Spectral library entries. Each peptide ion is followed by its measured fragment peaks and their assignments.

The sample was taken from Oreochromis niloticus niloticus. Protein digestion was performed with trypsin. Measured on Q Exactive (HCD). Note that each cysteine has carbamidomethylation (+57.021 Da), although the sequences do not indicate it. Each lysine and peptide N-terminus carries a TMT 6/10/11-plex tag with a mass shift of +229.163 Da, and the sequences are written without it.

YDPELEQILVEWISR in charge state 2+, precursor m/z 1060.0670
[101.0710,2] = Q immonium
[102.0551,2] = E immonium
[112.0870,3] = R-NH3 immonium
[116.0705,1]
[117.7853,3]
[117.8411,4]
[117.8968,2]
[157.1081,1] = y1-H2O
[158.0921,3] = y1-NH3
[159.0913,8] = W immonium
[173.1493,2]
[175.1187,14] = y1
[175.1560,2]
[176.1593,2]
[179.0986,2]
[179.2101,2]
[186.1526,2]
[188.1593,4]
[199.1074,1] = int. PE-CO
[213.1591,1] = int. LV
[227.1022,4] = int. PE
[229.1178,1] = int. VE
[229.1658,1]
[230.1697,42] = cleaved tag
[240.0972,2] = int. EQ-H2O
[243.1335,2] = int. EL
[245.1239,4] = y2-NH3
[258.1078,3] = int. EQ
[262.1504,4] = y2
[272.1750,3]
[316.1284,2] = int. EW
[340.1859,2] = int. PEL
[342.1286,2] = int. DPE
[342.2017,1] = int. LVE
[358.2082,2] = y3-NH3
[365.2379,11] = a1
[371.1921,3] = int. LEQ
[375.2343,3] = y3
[393.2328,18] = b1
[410.2594,2]
[411.2426,2]
[424.2228,2]
[436.2750,7]
[469.2284,2] = int. PELE
[488.7445,4]
[507.2569,3]
[508.2601,100] = b2
[544.2869,1] = y4-NH3
[552.7733,2]
[561.3135,15] = y4
[597.2870,3] = int. PELEQ
[605.3122,1] = b3
[609.3157,4]
[665.8572,2]
[690.3565,4] = y5
[706.3600,3] = a4
[710.3719,3] = int. PELEQI
[734.3549,10] = b4
[789.4241,3] = y6
[819.4436,2] = a5
[823.4552,1]
[825.3981,1]
[847.4388,6] = b5
[902.5076,4] = y7
[948.4867,1] = a6
[976.4808,6] = b6
[1015.5927,3] = y8
[1051.0610,2] = precursor-H2O^2
[1051.5610,5] = precursor-NH3^2
[1076.5432,1] = a7
[1104.5392,8] = b7
[1126.6293,1] = y9-NH3
[1143.6504,6] = y9
[1217.6233,5] = b8
[1272.6929,5] = y10
[1330.7095,4] = b9
[1385.7772,5] = y11
[1429.7762,2] = b10
[1514.8208,1] = y12
[1558.8175,2] = b11
[1593.8644,1] = y13-H2O
[1594.8555,2] = y13-NH3
[1611.8722,36] = y13
[1726.8971,3] = y14
[1727.9022,4] = y14 13C
[1889.9608,1]
[1890.9650,1]
[1961.0066,1]
[1961.9983,5]
Estimated confidence: high, 99%